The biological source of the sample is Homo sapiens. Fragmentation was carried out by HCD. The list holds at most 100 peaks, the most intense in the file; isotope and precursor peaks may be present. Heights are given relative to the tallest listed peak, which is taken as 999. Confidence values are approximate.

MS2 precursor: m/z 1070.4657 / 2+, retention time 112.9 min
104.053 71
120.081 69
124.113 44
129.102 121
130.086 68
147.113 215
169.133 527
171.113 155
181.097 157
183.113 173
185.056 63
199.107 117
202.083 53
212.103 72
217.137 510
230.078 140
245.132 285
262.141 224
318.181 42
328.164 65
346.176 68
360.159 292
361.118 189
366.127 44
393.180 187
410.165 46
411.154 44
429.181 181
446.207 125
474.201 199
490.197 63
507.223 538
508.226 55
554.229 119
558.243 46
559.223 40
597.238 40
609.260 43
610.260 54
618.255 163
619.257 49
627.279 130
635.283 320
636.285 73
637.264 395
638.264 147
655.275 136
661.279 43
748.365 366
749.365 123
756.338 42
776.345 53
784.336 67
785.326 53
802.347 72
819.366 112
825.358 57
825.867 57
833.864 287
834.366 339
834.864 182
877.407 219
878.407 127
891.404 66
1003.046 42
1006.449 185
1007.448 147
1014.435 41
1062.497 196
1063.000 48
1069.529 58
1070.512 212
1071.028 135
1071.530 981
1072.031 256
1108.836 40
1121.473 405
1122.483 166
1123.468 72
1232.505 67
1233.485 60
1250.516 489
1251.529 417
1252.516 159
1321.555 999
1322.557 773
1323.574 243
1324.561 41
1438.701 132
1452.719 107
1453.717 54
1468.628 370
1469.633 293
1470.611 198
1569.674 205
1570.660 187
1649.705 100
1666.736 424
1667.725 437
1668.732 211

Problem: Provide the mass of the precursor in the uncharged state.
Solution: 2138.917 Da; that is (m/z − 1.00728) times 2.

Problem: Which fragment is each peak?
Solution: 147.113 [y1 +K], 262.141 [y2 +D], 393.180 [y3 +M], 507.223 [y4 +N], 635.283 [y5 +Q], 748.365 [y6 +L], 877.407 [y7 +E], 1006.449 [y8 +E], 1121.473 [y9 +D], 1250.516 [y10 +E], 1321.555 [y11 +A], 661.279 [y11++], 1468.628 [y12 +F], 1569.674 [y13 +T], 1666.736 [y14 +P], 833.864 [y14++], 245.132 [b2 +LM], 360.159 [b3 +D], 474.201 [b4 +N], 819.366 [b7 +PTF], 129.102 [y1-H2O], 130.086 [y1-NH3], 490.197 [y4-NH3], 618.255 [y5-NH3], 1232.505 [y10-H2O], 1233.485 [y10-NH3], 1649.705 [y14-NH3], 825.358 [y14-NH3++], 554.229 [b5-NH3], 655.275 [b6-NH3], 802.347 [b7-NH3], 217.137 [a2], 446.207 [a4], 171.113 [internal PT-CO], 181.097 [internal PT-H2O], 199.107 [internal PT], 202.083 [internal DN-CO], 212.103 [internal NP], 230.078 [internal DN], 328.164 [internal PTF-H2O], 346.176 [internal PTF], 361.118 [internal MDN], 104.053 [immonium M], 120.081 [immonium F], 508.226 [y4 13C], 619.257 [y5-NH3 13C], 636.285 [y5 13C], 749.365 [y6 13C], 834.366 [y14++ 13C], 834.864 [y14++ 13C2], 878.407 [y7 13C], 1007.448 [y8 13C], 1122.483 [y9 13C], 1251.529 [y10 13C], 1322.557 [y11 13C], 1469.633 [y12 13C], 1667.725 [y14 13C], 1668.732 [y14 13C2]

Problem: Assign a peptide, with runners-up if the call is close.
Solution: LMDNPTFAEDEELQNMDK
Reliability: 99%
Close rivals: none found

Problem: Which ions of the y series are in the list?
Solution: y1, y2, y3, y4, y5, y6, y7, y8, y9, y10, y11, y12, y13 and y14.

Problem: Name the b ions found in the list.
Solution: b2, b3, b4 and b7.